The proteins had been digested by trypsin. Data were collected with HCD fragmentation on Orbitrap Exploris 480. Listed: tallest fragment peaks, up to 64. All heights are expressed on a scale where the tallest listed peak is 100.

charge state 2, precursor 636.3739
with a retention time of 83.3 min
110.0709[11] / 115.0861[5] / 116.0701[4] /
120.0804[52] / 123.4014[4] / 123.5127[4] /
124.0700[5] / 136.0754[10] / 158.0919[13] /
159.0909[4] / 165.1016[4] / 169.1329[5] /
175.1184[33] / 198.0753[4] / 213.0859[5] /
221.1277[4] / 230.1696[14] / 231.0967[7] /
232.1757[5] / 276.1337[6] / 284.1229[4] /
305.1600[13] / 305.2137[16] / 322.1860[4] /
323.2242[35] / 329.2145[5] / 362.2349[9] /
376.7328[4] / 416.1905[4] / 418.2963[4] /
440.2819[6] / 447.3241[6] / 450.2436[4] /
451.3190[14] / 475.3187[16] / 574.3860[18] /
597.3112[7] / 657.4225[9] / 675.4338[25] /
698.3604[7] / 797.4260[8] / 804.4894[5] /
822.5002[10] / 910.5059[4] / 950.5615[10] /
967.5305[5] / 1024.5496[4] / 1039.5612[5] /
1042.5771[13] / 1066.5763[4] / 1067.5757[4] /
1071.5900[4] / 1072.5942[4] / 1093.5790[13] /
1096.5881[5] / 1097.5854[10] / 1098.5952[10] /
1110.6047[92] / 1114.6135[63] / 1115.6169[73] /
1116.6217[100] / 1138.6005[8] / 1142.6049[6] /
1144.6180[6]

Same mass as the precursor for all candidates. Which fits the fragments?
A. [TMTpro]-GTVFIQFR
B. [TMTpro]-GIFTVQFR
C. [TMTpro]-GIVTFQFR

C, sequence [TMTpro]-GIVTFQFR. Looking at matched b and y ions, we get 7 for A, 9 for B and 13 for C.

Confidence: very high
Fragment annotation: 120.08 [immonium F], 158.09 [y1-NH3], 175.12 [y1], 305.16 [y2-NH3], 305.21 [intact tag], 322.19 [y2], 362.23 [b1], 447.32 [a2], 450.24 [y3], 475.32 [b2], 574.39 [b3], 597.31 [y4], 657.42 [b4-H2O], 675.43 [b4], 698.36 [y5], 797.43 [y6], 804.49 [b5-H2O], 822.50 [b5], 910.51 [y7], 950.56 [b6]